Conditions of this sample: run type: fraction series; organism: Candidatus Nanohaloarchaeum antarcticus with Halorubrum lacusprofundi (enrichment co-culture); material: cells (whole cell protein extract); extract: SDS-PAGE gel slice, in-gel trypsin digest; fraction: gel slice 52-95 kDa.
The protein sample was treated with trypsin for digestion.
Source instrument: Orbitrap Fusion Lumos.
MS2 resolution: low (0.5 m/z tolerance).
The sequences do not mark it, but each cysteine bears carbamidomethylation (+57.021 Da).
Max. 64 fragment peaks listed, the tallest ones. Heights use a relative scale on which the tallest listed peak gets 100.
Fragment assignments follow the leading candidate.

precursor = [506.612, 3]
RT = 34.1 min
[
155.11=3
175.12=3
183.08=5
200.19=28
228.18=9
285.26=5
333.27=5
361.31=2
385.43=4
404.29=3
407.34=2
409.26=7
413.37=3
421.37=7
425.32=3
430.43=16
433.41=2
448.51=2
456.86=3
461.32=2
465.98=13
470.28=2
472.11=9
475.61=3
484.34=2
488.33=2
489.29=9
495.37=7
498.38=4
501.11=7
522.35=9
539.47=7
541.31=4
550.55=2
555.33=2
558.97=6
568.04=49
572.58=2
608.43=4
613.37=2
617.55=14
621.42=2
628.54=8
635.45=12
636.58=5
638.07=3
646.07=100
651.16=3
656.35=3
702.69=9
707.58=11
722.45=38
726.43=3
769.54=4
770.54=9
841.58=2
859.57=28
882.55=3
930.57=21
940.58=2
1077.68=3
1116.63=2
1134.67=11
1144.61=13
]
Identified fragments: 175.12 y1; 200.19 a2; 228.18 b2; 285.26 b3; 409.26 y3; 430.43 y7^2+; 465.98 y8^2+; 522.35 y4; 539.47 y9^2+; 555.33 b11^2+; 568.04 y10^2+; 617.55 y11^2+; 635.45 y5; 636.58 y5 iso1; 646.07 y12^2+; 702.69 y13^2+; 722.45 y6; 859.57 y7; 930.57 y8; 1077.68 y9; 1116.63 y10-18; 1134.67 y10
First choice: NLGVGFAHSLIAYR [99%]
PTMs: none; Elemental formula: C70H108N20O18; Monoisotopic mass: 1516.8150 Da; Order not shown by the fragments: A12-Y13